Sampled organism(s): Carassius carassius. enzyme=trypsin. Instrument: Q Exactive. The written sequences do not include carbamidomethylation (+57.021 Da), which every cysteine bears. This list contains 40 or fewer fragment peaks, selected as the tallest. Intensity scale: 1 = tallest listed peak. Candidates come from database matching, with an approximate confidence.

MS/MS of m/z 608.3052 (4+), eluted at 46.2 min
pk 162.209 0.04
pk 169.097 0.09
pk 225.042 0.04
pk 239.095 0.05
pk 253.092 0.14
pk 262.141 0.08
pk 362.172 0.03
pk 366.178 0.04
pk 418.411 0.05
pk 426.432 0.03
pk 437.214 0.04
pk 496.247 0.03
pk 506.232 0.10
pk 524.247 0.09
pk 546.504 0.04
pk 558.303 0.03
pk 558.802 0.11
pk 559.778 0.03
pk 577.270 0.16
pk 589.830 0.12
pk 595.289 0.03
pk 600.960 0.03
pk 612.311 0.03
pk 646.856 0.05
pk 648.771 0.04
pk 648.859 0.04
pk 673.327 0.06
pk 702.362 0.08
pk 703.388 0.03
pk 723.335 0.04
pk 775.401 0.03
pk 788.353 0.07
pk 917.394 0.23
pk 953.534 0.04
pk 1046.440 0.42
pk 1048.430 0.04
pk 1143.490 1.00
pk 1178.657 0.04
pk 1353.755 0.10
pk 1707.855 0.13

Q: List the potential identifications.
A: DHIASAQASEQNPQHLQTLVDK
Estimated probability: 0.99
Lower-ranked matches: -

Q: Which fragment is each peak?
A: 253.09 = b2, 262.14 = y2, 362.17 = b7^2, 366.18 = b3, 437.21 = b4, 506.23 = b5-18, 524.25 = b5, 558.30 = y5-17, 577.27 = b6-18, 589.83 = y10^2, 595.29 = b6, 646.86 = y11^2, 702.36 = y12-17^2, 703.39 = y6, 723.34 = b7, 775.40 = y13^2, 953.53 = y8, 1178.66 = y10, 1707.86 = y15

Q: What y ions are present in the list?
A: y2, y6, y8, y10, y11, y13 and y15.

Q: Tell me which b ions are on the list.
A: b2, b3, b4, b5, b6 and b7.

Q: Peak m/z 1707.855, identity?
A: The peak at m/z 1707.855 comes from y15, that is, the last 15 residues (ASEQNPQHLQTLVDK), charge 1+.

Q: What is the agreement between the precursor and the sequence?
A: The theoretical value, m/z 608.3057, yields a relative error of -0.7 ppm.